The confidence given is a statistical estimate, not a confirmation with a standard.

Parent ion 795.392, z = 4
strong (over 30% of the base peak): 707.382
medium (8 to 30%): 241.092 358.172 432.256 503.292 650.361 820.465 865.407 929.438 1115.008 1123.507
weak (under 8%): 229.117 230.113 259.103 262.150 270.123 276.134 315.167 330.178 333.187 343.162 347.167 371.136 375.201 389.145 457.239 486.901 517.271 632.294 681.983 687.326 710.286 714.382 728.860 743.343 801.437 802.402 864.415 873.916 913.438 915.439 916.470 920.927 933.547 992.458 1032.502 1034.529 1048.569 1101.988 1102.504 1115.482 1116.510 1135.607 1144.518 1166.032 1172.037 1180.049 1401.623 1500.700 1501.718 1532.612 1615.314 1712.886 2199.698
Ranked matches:
1. [Carbamyl]-SQVVKEGYTIHGNTGDQWSDLLGFAVASR, 85%
PTMs: carbamylation on the N-terminus | Chemical formula: C139H212N40O46 | Explained intensity: 78% | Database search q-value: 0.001 | Precursor neutral mass: 3177.539 Da
Peak assignments: 262.150 y2; 333.187 y3; 432.256 y4; 503.292 y5; 650.361 y6; 707.382 y7; 820.465 y8; 933.547 y9; 1048.569 y10; 1135.607 y11; 259.103 b2; 358.172 b3; 457.239 b4; 714.382 b6; 728.860 b13^2; 865.407 b16^2; 929.438 b17^2; 681.983 b18^3; 1123.507 b20^2; 1180.049 b21^2; 802.402 y15-H2O^2; 241.092 b2-H2O; 920.927 b17-NH3^2; 330.178 a3; 229.117 int DL; 276.134 int GFA; 315.167 int KEG; 371.136 int WSD-H2O; 375.201 int GFAV; 389.145 int WSD

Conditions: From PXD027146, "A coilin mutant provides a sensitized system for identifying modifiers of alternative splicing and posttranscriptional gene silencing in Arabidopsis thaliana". The sample is from Arabidopsis thaliana. Sample conditions: strain: Col-0; material: seedlings; time: 2 weeks old. Enzyme: trypsin. Recorded with HCD fragmentation (instrument: Q Exactive).